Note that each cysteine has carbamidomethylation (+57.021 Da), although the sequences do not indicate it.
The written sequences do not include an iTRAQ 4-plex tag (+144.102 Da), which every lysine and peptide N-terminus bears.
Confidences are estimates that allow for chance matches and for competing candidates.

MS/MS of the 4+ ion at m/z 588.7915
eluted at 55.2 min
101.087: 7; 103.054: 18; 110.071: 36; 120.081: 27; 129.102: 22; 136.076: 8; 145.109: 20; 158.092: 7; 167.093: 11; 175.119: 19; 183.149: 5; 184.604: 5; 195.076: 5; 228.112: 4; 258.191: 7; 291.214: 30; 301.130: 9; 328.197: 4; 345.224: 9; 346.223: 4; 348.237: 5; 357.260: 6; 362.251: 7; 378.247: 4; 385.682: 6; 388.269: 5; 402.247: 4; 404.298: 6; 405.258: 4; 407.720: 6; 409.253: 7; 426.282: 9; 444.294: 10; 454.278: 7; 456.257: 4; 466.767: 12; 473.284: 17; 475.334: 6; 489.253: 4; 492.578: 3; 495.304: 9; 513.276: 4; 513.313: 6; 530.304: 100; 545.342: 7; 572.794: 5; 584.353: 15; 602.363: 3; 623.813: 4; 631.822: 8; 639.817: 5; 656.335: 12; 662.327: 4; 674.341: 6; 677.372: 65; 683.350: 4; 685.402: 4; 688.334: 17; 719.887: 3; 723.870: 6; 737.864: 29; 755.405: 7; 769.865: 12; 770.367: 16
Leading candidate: IVSSAM[Oxidation]EPDREYHFGQAVR [99%]
Formula: C99[13C]3H158N29[15N]O32S
Protein: Complement factor H (CFH, P08603)
Position in protein: 157-175
Neutral mass: 2351.137 Da
Interpreted peaks:
101.087: 7 = none; 103.054: 18 = none; 110.071: 36 = imm H; 120.081: 27 = imm F; 129.102: 22 = none; 136.076: 8 = imm Y; 145.109: 20 = intact tag; 158.092: 7 = y1-NH3; 167.093: 11 = none; 175.119: 19 = y1; 183.149: 5 = none; 184.604: 5 = none; 195.076: 5 = none; 228.112: 4 = none; 258.191: 7 = b1; 291.214: 30 = none; 301.130: 9 = YH internal; 328.197: 4 = y3-NH3; 345.224: 9 = y3; 346.223: 4 = none; 348.237: 5 = none; 357.260: 6 = b2; 362.251: 7 = none; 378.247: 4 = none; 385.682: 6 = none; 388.269: 5 = none; 402.247: 4 = none; 404.298: 6 = none; 405.258: 4 = none; 407.720: 6 = y7(2+); 409.253: 7 = none; 426.282: 9 = b3-H2O; 444.294: 10 = b3; 454.278: 7 = none; 456.257: 4 = y4-NH3; 466.767: 12 = none; 473.284: 17 = y4; 475.334: 6 = none; 489.253: 4 = y8(2+); 492.578: 3 = none; 495.304: 9 = none; 513.276: 4 = y5-NH3; 513.313: 6 = b4-H2O; 530.304: 100 = y5; 545.342: 7 = none; 572.794: 5 = precursor-CH4SO(4+); 584.353: 15 = b5-H2O; 602.363: 3 = b5; 623.813: 4 = b10(2+); 631.822: 8 = y10(2+); 639.817: 5 = none; 656.335: 12 = none; 662.327: 4 = none; 674.341: 6 = none; 677.372: 65 = y6; 683.350: 4 = none; 685.402: 4 = b6-CH4SO; 688.334: 17 = b11(2+); 719.887: 3 = none; 723.870: 6 = none; 737.864: 29 = y12(2+); 755.405: 7 = none; 769.865: 12 = b12(2+); 770.367: 16 = b12(2+) iso1

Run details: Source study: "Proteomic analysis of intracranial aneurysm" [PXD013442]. The sample was taken from Homo sapiens. Sample conditions: material: brain vessel tissue; groups in itraq mix: control and three intracranial aneurysm subgroups (pooled). Enzyme: trypsin. The fragmentation method was HCD, and the measurements were made on LTQ Orbitrap.